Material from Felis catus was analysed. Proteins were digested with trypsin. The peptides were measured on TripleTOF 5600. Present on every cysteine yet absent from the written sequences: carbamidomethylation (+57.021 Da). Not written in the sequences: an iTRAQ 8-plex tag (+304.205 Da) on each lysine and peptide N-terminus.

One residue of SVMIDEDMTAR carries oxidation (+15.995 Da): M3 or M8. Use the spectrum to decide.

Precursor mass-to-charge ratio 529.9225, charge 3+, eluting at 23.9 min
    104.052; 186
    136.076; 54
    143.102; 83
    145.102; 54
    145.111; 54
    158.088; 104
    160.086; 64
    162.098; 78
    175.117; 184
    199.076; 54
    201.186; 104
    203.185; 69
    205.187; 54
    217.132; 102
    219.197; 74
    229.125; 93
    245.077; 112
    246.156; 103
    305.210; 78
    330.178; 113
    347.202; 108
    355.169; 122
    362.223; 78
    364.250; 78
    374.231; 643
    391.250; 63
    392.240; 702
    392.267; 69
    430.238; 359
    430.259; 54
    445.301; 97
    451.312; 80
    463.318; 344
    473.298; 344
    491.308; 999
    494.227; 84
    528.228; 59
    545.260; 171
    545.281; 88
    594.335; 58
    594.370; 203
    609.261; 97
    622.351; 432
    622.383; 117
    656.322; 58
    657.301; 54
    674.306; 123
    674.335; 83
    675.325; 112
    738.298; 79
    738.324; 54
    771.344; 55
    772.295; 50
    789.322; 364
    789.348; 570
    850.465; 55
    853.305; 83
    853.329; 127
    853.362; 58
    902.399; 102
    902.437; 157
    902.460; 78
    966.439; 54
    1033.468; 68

Take y5 at 609.261, b3 at 622.351 and y7 at 853.329: this evidence fits M8 and not M3. So it is M8: SVMIDEDM[+15.9949]TAR.

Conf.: secure
Peak assignments: {"104.05": "M immonium", "158.09": "y1-NH3", "175.12": "y1", "229.13": "y2-NH3", "245.08": "internal-DE", "246.16": "y2", "305.21": "cleaved tag", "330.18": "y3-NH3", "347.20": "y3", "364.25": "a1", "392.24": "b1", "430.24": "y4-CH4SO", "463.32": "a2", "473.30": "b2-H2O", "491.31": "b2", "494.23": "y4", "545.26": "y5-CH4SO", "594.37": "a3", "609.26": "y5", "622.35": "b3", "674.31": "y6-CH4SO", "738.30": "y6", "850.47": "b5", "853.33": "y7"}